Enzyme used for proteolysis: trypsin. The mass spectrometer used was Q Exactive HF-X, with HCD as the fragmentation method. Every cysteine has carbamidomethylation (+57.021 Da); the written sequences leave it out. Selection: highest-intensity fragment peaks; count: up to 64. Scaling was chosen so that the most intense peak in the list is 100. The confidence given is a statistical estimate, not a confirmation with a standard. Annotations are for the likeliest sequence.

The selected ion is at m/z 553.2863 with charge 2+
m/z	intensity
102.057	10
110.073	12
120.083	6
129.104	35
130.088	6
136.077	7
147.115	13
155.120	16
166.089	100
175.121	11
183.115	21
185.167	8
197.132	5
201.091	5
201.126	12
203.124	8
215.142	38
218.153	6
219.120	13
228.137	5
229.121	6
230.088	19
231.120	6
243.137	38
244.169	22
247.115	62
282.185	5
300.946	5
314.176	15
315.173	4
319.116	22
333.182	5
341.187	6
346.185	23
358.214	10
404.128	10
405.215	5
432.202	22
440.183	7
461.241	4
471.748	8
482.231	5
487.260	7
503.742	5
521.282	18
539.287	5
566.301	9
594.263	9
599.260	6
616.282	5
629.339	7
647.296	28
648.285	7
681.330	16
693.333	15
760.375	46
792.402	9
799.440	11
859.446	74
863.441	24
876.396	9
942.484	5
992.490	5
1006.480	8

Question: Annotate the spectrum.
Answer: 215.142 (a2), 243.137 (b2), 129.104 (y1-H2O), 863.441 (y8), 693.333 (y6), 314.176 (b3), 147.115 (y1), 799.440 (y8-CH4SO), 102.057 (immonium E), 792.402 (y7), 594.263 (y5), 629.339 (y6-CH4SO), 130.088 (y1-NH3), 992.490 (y9), 333.182 (y3), 315.173 (y3-H2O)

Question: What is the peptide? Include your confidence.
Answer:
1) LEAVVM[Oxidation]NEGK: very likely, 90%
Looks chimeric with: VM[Oxidation]VICENPK, charge 2, m/z 553.28; its peaks: 244.169 (y2), 247.115 (b2), 346.185 (b3), 358.214 (y3), 487.260 (y4), 647.296 (y5), 760.375 (y6), 859.446 (y7), 1006.480 (y8)